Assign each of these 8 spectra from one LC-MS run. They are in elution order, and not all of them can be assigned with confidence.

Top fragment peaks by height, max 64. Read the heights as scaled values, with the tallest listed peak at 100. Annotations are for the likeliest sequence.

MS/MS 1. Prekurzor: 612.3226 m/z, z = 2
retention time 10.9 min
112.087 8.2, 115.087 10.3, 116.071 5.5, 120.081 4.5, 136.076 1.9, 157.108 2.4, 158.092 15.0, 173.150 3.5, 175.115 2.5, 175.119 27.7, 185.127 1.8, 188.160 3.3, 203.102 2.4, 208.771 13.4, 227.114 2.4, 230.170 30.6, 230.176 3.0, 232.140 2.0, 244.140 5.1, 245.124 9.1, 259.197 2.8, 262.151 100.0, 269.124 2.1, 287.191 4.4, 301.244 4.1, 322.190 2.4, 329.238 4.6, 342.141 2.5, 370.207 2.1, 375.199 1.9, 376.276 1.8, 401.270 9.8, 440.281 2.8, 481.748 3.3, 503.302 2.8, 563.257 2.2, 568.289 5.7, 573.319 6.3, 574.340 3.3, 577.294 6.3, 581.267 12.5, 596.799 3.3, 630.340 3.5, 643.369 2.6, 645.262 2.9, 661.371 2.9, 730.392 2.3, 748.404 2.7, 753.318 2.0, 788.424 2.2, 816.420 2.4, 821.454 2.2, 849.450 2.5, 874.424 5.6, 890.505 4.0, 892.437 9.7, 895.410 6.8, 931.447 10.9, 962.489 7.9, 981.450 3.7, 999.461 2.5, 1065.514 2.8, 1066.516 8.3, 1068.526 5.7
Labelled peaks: 175.119 y1 +R; 375.199 y3 +AE; 895.410 y9; 329.238 b1 +[+229.1629]-V; 503.302 b3 +SS; 574.340 b4 +A; 661.371 b5 +S; 748.404 b6 +S; 849.450 b7 +T; 157.108 y1-H2O; 158.092 y1-NH3; 730.392 b6-H2O; 301.244 a1; 821.454 a7; 112.087 immonium R-NH3; 230.170 intact tag
Assignment: [+229.1629]-VSSASSTAER
Conf.: 0.70
Competing matches: none in contention

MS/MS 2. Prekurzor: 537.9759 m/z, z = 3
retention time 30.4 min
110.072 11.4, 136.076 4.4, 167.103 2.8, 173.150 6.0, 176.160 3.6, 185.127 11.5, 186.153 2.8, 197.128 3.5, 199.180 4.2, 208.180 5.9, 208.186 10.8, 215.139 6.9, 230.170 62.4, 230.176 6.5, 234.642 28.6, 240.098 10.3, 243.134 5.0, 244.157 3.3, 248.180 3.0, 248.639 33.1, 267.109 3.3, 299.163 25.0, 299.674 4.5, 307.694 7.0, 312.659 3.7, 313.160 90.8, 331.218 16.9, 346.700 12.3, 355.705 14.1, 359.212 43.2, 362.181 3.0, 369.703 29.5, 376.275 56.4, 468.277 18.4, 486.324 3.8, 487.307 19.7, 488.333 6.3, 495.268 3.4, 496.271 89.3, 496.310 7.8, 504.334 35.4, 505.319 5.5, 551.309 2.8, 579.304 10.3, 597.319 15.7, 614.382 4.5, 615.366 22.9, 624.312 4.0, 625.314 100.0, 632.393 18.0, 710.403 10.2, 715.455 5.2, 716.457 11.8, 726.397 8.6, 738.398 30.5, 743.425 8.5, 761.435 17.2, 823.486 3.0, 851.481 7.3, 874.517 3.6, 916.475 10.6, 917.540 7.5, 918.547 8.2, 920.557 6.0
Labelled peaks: 376.275 y1 +K[+229.1629]; 504.334 y2 +Q; 632.393 y3 +Q; 761.435 y4 +E; 874.517 y5 +L; 359.212 b1 +[+229.1629]-E; 496.271 b2 +H; 248.639 b2²⁺; 625.314 b3 +E; 313.160 b3²⁺; 738.398 b4 +L; 369.703 b4²⁺; 851.481 b5 +L; 486.324 y2-H2O; 487.307 y2-NH3; 244.157 y2-NH3²⁺; 614.382 y3-H2O; 615.366 y3-NH3; 743.425 y4-H2O; 331.218 a1; 468.277 a2; 597.319 a3; 710.403 a4; 823.486 a5; 215.139 int EL-CO; 243.134 int EL; 267.109 int HE; 110.072 immonium H; 230.170 intact tag
Assignment: [+229.1629]-EHELLEQQK[+229.1629]
Conf.: 0.99
Competing matches: none in contention
Share of listed intensity explained: 74%
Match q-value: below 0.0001

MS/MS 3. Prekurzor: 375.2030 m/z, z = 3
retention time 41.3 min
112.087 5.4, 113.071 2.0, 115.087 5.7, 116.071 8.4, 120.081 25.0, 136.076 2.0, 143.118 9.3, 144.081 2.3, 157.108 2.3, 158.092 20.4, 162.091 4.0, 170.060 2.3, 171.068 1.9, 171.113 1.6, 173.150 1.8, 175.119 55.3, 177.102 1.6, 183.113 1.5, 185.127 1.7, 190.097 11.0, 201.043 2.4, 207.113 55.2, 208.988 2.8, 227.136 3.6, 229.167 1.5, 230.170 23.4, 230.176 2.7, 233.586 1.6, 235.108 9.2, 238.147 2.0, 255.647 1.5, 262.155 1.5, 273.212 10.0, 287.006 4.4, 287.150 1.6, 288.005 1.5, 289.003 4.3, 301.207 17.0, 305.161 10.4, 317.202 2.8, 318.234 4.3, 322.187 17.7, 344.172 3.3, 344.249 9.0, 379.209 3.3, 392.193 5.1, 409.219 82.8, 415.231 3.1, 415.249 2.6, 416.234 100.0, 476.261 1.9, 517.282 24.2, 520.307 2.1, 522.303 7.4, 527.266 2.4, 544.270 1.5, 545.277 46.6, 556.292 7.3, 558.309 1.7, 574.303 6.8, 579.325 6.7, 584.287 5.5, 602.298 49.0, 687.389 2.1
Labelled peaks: 175.119 y1 +R; 322.187 y2 +F; 409.219 y3 +S; 522.303 y4 +I; 579.325 y5 +G; 301.207 b1 +[+229.1629]-A; 416.234 b2 +D; 545.277 b3 +E; 602.298 b4 +G; 157.108 y1-H2O; 158.092 y1-NH3; 305.161 y2-NH3; 392.193 y3-NH3; 527.266 b3-H2O; 584.287 b4-H2O; 273.212 a1; 517.282 a3; 574.303 a4; 143.118 int GI-CO; 171.113 int GI; 207.113 int SF-CO; 235.108 int SF; 112.087 immonium R-NH3; 120.081 immonium F; 230.170 intact tag
Assignment: [+229.1629]-ADEGISFR
Conf.: 0.99
Competing matches: none in contention
Share of listed intensity explained: 83%
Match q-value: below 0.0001

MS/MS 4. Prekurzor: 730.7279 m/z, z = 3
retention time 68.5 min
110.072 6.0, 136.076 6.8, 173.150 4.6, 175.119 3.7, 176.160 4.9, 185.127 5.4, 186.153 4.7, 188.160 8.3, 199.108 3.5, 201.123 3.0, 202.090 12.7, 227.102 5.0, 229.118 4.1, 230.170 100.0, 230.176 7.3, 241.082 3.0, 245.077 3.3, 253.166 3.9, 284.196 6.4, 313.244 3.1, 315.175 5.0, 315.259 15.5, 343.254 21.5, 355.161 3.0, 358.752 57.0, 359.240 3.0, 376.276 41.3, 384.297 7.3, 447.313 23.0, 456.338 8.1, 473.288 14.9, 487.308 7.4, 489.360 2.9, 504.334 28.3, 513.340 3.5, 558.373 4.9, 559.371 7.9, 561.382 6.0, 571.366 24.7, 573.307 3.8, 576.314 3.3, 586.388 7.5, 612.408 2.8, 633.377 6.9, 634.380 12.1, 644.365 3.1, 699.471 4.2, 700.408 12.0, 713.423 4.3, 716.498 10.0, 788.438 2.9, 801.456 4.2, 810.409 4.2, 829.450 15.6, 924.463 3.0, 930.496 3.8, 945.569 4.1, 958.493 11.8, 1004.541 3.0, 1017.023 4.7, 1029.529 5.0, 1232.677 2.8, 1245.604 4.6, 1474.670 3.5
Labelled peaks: 376.276 y1 +K[+229.1629]; 447.313 y2 +A; 716.498 y4 +LR; 358.752 y4²⁺; 945.569 y6 +ND; 473.288 y6²⁺; 1232.677 y9 +ATD; 810.409 y12²⁺ +EEE; 924.463 y14²⁺ +LD; 343.254 b1 +[+229.1629]-L; 456.338 b2 +L; 571.366 b3 +D; 700.408 b4 +E; 829.450 b5 +E; 958.493 b6 +E; 1029.529 b7 +A; 1245.604 b9 +TD; 1474.670 b11 +ND; 586.388 y3-NH3; 699.471 y4-NH3; 315.259 a1; 801.456 a5; 930.496 a6; 201.123 int LD-CO; 229.118 int LD; 245.077 int DE; 230.170 intact tag
Assignment: [+229.1629]-LLDEEEATDNDLRAK[+229.1629]
Conf.: 0.99
Competing matches: none in contention
Share of listed intensity explained: 66%
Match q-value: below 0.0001

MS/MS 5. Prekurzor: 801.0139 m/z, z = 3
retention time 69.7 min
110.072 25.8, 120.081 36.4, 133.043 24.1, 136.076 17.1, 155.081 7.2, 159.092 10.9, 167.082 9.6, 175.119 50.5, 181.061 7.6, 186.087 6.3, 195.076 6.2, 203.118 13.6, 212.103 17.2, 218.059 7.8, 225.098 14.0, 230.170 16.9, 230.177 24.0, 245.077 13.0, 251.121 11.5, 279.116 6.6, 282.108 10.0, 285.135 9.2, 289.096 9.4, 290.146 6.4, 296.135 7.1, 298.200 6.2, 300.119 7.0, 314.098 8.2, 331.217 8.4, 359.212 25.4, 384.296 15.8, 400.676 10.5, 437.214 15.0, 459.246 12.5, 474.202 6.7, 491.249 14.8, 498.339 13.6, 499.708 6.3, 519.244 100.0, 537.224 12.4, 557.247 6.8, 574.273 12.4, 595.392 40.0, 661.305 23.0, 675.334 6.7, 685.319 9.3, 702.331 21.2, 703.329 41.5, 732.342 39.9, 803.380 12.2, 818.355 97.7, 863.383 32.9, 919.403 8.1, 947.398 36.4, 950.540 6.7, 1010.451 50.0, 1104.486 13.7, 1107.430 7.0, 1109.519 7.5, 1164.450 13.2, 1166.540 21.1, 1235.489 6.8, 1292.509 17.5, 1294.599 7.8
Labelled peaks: 175.119 y1 +R; 290.146 y2 +D; 437.214 y3 +F; 574.273 y4 +H; 661.305 y5 +S; 732.342 y6 +A; 863.383 y7 +M; 1010.451 y8 +F; 1109.519 y9 +V; 1166.540 y10 +G; 1294.599 y12 +GA; 359.212 b1 +[+229.1629]-E; 519.244 b2 +C[+57.0215]; 703.329 b4 +PS; 818.355 b5 +D; 947.398 b6 +E; 1107.430 b7 +C[+57.0215]; 1164.450 b8 +G; 1235.489 b9 +A; 1292.509 b10 +G; 557.247 y4-NH3; 685.319 b4-H2O; 331.217 a1; 491.249 a2; 675.334 a4; 919.403 a6; 186.087 int GAG; 218.059 int C[+57.0215]G; 225.098 int SH; 245.077 int DE; 251.121 int FM-CO; 279.116 int FM; 282.108 int PSD-H2O; 285.135 int HF; 289.096 int C[+57.0215]GA; 296.135 int ASH; 300.119 int PSD; 110.072 immonium H; 120.081 immonium F; 133.043 immonium C(cam); 230.170 intact tag
Assignment: [+229.1629]-EC[+57.0215]PSDEC[+57.0215]GAGVFMASHFDR
Conf.: 0.99
Competing matches: none in contention
Share of listed intensity explained: 74%
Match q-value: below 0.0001

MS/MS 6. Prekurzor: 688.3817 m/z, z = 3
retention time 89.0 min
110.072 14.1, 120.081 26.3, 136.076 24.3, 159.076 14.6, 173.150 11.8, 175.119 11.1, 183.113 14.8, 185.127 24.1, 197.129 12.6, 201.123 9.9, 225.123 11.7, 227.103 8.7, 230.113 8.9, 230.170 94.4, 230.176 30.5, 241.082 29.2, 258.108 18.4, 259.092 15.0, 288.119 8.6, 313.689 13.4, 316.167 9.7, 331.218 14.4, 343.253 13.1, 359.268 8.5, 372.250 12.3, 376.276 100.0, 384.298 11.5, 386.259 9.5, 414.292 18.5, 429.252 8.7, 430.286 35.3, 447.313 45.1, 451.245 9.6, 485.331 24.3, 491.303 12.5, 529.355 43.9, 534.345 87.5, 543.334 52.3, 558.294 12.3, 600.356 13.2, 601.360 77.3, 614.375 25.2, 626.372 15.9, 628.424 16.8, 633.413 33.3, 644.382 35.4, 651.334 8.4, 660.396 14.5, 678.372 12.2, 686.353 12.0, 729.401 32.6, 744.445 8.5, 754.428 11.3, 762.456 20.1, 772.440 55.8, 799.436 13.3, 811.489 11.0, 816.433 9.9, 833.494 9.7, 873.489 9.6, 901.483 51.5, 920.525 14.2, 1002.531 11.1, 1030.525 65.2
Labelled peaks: 376.276 y1 +K[+229.1629]; 447.313 y2 +A; 534.345 y3 +S; 633.413 y4 +V; 762.456 y5 +E; 833.494 y6 +A; 920.525 y7 +S; 343.253 b1 +[+229.1629]-L; 414.292 b2 +A; 543.334 b3 +E; 644.382 b4 +T; 772.440 b5 +Q; 901.483 b6 +E; 1030.525 b7 +E; 430.286 y2-NH3; 744.445 y5-H2O; 626.372 b4-H2O; 754.428 b5-H2O; 873.489 a6; 1002.531 a7; 159.076 int SA; 183.113 int IS-H2O; 201.123 int IS; 230.113 int TQ; 241.082 int EE-H2O; 258.108 int QE; 259.092 int EE; 288.119 int SAE; 230.170 intact tag
Assignment: [+229.1629]-LAETQEEISAEVSAK[+229.1629]
Conf.: 0.99
Competing matches: none in contention
Share of listed intensity explained: 60%
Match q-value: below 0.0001

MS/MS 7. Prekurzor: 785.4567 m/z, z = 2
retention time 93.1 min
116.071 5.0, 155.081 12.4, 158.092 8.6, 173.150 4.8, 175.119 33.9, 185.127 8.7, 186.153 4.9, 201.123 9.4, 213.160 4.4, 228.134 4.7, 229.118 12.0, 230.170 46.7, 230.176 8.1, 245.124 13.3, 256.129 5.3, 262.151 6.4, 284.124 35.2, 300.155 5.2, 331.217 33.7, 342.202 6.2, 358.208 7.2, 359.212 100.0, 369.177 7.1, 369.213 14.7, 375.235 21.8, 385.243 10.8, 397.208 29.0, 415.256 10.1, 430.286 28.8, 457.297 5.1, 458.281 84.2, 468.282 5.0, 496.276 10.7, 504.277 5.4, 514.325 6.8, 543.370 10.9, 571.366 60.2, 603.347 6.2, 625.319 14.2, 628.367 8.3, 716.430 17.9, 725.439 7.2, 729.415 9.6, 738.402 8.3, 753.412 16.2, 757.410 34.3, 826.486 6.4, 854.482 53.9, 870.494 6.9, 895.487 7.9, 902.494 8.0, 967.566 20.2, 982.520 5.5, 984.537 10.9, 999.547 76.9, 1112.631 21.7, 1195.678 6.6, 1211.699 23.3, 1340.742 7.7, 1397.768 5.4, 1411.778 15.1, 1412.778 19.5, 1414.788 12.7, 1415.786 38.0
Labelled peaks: 175.119 y1 +R; 262.151 y2 +S; 375.235 y3 +I; 504.277 y4 +E; 603.347 y5 +V; 716.430 y6 +I; 902.494 y8 +GE; 999.547 y9 +P; 1112.631 y10 +L; 1211.699 y11 +V; 359.212 b1 +[+229.1629]-E; 458.281 b2 +V; 571.366 b3 +L; 725.439 b5 +PG; 854.482 b6 +E; 967.566 b7 +I; 1195.678 b9 +VE; 158.092 y1-NH3; 245.124 y2-NH3; 358.208 y3-NH3; 982.520 y9-NH3; 331.217 a1; 430.286 a2; 543.370 a3; 826.486 a6; 155.081 int PG; 201.123 int IS; 213.160 int VL; 229.118 int VE; 284.124 int PGE; 300.155 int GEI; 342.202 int EIV; 397.208 int LPGE; 496.276 int PGEIV; 625.319 int PGEIVE; 230.170 intact tag
Assignment: [+229.1629]-EVLPGEIVEISR
Conf.: 0.99
Competing matches: none in contention
Share of listed intensity explained: 74%
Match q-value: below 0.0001

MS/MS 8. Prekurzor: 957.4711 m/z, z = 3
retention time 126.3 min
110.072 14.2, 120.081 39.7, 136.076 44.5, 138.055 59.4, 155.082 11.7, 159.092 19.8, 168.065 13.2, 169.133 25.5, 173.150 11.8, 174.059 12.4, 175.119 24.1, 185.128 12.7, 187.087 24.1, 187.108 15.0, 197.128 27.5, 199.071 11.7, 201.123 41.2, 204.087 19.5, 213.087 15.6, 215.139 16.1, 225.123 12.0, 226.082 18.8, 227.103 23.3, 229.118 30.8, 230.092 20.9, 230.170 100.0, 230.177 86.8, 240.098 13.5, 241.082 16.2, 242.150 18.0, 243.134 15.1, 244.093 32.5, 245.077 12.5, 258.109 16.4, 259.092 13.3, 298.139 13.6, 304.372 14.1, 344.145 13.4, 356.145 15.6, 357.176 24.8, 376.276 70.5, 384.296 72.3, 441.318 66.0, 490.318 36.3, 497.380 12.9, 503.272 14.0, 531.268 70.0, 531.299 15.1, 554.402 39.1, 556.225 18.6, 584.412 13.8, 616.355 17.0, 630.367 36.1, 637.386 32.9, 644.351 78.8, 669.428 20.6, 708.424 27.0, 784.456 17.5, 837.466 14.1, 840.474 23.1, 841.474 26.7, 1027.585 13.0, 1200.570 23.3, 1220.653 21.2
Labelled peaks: 376.276 y1 +K[+229.1629]; 490.318 y2 +N; 637.386 y3 +F; 708.424 y4 +A; 837.466 y5 +E; 174.059 b1 +[+42.0106]-M; 531.299 y7-NH3²⁺; 120.081 immonium F; 230.170 intact tag
Assignment: [+42.0106]-MENSTTTISREELEELQEAFNK[+229.1629]
Conf.: 0.90
Competing matches: none in contention
Share of listed intensity explained: 20%
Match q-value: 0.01

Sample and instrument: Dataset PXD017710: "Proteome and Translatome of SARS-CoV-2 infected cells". The sample under study is from Homo sapiens. Human cells were infected with SARS-CoV-2 and their proteome and translatome were profiled at 2, 6, 10 and 24 hours after infection. Samples were multiplexed with TMT labelling, with a bridge channel of control sample, and the pooled multiplex was fractionated by high-pH reversed-phase chromatography. Conditions of this sample: run type: fraction series; material: cells; fraction: 2. Proteins were digested with trypsin. Instrument and fragmentation method: Q Exactive HF, HCD.